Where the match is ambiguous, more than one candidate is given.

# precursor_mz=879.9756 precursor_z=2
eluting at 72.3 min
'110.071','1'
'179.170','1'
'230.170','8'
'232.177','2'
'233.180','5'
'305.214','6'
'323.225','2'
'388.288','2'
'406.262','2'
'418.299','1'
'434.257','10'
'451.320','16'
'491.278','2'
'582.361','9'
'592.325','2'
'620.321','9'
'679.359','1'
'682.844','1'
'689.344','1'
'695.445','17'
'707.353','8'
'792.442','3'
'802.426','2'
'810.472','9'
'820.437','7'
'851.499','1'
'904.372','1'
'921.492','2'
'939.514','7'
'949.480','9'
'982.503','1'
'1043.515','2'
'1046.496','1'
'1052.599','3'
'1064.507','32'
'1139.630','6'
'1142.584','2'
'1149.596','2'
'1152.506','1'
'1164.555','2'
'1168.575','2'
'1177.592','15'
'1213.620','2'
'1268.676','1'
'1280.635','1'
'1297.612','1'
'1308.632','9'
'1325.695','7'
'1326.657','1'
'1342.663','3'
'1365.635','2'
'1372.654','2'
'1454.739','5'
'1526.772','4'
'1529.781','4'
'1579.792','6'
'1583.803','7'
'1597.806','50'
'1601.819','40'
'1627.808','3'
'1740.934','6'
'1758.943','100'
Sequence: [+304.2071]-EGESLEDLMK[+304.2071]
Chance of being right: 0.99
Close rivals: none
Calculated monoisotopic mass: 1757.9366 Da | Mass error: +0.0 ppm | Intensity explained: 64% | Bond coverage: 9 of 9 | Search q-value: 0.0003 | Measured neutral mass: 1757.937 Da
What each peak is: 1758.943 [parent], 1064.507 [b7], 695.445 [y3], 451.320 [y1], 1177.592 [b8], 434.257 [b1], 1308.632 [b9], 949.480 [b6], 582.361 [y2], 810.472 [y4], 620.321 [b3], 707.353 [b4], 820.437 [b5], 939.514 [y5], 1325.695 [y9], 305.214 [cleaved tag], 1139.630 [y7], 1052.599 [y6], 792.442 [a5], 491.278 [b2], 592.325 [a3], 921.492 [a6], 406.262 [a1], 1149.596 [a8], 802.426 [b5-H2O], 1046.496 [b7-H2O], 1280.635 [a9], 689.344 [b4-H2O], 1268.676 [y8], 679.359 [a4]

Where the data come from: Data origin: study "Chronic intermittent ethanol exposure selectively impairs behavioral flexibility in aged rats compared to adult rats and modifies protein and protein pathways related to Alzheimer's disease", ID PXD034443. The analysed material came from Rattus norvegicus. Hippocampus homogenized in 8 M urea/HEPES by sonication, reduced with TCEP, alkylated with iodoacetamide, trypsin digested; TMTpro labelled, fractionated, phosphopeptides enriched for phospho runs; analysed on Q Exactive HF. Sample conditions: material: hippocampus; time: aged (70 weeks old at start); tmt mix: ethanol gavage and water gavage rats; fraction: 15. Protease used: trypsin. Instrument = Q Exactive HF.